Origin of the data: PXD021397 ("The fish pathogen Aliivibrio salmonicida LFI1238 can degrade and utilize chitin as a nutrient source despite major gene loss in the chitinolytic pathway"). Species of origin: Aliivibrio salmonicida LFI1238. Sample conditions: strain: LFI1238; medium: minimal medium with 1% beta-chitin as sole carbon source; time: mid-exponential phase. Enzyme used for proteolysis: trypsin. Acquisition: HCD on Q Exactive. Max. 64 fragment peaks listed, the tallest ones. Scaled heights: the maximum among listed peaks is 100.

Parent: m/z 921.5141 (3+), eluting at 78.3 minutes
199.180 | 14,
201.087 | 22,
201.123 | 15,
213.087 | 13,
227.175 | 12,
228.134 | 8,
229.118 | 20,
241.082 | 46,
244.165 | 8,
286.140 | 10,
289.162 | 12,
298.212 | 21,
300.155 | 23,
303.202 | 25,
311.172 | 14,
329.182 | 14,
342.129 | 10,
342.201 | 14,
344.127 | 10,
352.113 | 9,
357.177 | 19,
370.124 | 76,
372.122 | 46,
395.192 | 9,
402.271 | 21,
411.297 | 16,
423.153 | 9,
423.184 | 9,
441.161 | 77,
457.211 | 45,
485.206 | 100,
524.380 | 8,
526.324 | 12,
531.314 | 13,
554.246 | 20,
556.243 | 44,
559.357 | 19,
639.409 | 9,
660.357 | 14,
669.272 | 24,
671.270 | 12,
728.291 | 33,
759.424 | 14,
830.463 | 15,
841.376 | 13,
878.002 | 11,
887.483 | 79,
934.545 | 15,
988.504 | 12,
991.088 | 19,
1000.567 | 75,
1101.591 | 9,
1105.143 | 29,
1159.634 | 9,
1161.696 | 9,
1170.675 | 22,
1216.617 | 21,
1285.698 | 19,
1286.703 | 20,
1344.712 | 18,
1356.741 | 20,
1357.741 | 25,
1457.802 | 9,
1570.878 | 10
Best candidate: (-17.03)-QEEALDILIAILLKDLNAEDGQVKK
Assignment confidence: almost certain, 99%
Other possibilities: none found
Mods: cyclisation to pyroglutamate on the N-terminus
Chemical formula: C123H208N30O41
Calculated mass: 2761.5113 Da
Precursor mass error: +3.3 ppm
Matched intensity: 39%
Cleavages seen: 15 of 24
Protein match: Thioredoxin (VSAL_I0804, B6EHI9)
Protein positions: 232-256
Taxon: Aliivibrio salmonicida
Ion assignments: 559.357 -> y5; 988.504 -> y9; 1101.591 -> y10 +L; 1216.617 -> y11 +D; 1344.712 -> y12 +K; 1457.802 -> y13 +L; 1570.878 -> y14 +L; 878.002 -> y16²⁺ +AI; 934.545 -> y17²⁺ +I; 991.088 -> y18²⁺ +L; 1105.143 -> y20²⁺ +DI; 1161.696 -> y21²⁺ +L; 241.082 -> b2 +(-17.03)-QE; 370.124 -> b3 +E; 441.161 -> b4 +A; 554.246 -> b5 +L; 669.272 -> b6 +D; 329.182 -> y6-NH3²⁺; 352.113 -> b3-H2O; 423.153 -> b4-H2O; 213.087 -> a2; 342.129 -> a3; 298.212 -> LIA internal; 300.155 -> ALD internal; 342.201 -> LDI internal; 411.297 -> ILIA internal